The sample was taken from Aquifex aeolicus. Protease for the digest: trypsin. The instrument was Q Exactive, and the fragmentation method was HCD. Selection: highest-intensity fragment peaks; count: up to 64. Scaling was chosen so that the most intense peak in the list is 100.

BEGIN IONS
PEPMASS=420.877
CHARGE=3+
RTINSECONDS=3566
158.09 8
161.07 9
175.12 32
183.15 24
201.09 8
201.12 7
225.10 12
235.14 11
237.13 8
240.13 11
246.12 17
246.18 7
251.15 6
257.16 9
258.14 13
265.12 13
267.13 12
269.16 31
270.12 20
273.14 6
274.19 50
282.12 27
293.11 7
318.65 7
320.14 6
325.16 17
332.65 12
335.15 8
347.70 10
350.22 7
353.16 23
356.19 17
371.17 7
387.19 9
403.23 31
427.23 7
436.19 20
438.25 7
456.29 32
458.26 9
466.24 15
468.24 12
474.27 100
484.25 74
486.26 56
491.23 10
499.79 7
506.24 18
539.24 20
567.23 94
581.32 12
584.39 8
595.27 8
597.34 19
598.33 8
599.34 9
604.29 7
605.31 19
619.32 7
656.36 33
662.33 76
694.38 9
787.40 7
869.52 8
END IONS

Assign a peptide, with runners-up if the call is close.
- SGHPGMPLGASHI: 0.99

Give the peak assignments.
251.15,y2-18
269.16,y2
282.12,b3
332.65,b7^2
347.70,y7^2
353.16,internal GASH
356.19,y3
427.23,y4
436.19,b5
466.24,y5-18
484.25,y5
539.24,a6
567.23,b6
597.34,y6
694.38,y7